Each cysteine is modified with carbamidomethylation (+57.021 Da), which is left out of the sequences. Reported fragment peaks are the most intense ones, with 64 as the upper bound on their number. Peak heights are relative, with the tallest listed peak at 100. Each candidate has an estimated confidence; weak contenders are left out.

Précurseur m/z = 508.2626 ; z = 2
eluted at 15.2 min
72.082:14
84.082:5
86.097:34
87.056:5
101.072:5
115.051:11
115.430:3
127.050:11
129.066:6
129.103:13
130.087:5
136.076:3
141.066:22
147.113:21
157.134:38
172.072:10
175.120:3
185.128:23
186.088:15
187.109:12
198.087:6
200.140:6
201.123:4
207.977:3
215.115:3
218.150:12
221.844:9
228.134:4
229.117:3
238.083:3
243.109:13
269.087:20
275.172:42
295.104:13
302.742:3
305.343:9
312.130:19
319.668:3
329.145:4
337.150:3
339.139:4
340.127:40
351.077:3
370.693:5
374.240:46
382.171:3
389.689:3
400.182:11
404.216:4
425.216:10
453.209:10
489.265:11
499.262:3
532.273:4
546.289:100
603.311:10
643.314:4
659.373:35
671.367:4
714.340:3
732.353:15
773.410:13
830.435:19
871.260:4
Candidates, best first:
1. GGAGNIGDVGAK - secure, 99%
Modifications: none; Mass error: +1.2 ppm; Backbone bonds with an ion: 10 of 11; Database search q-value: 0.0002
Assignments:
- y1, 147.11
- y2, 218.15
- y3, 275.17
- y4, 374.24
- y5, 489.27
- y6, 546.29
- y7, 659.37
- y8, 773.41
- y9, 830.44
- b2, 115.05
- b3, 186.09
- b4, 243.11
- y1-H2O, 129.10
- y1-NH3, 130.09
- y2-H2O, 200.14
- y2-NH3, 201.12
- b5-H2O, 339.14
- b5-NH3, 340.13
- b6-NH3, 453.21
- a2, 87.06
- a4, 215.12
- precursor-H2O++, 499.26
- internal-GA-CO, 101.07
- internal-GA, 129.07
- internal-GN, 172.07
- internal-NI, 228.13
- internal-GDVG, 329.15
- internal-NIGD, 400.18
- V immonium, 72.08
- K-NH3 immonium, 84.08
- L/I immonium, 86.10

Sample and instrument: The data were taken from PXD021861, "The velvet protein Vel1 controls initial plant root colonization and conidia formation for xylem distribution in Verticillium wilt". Organism of origin: Verticillium dahliae JR2. Proteolysis: trypsin. The spectra come from Q Exactive HF, and fragmentation was by HCD.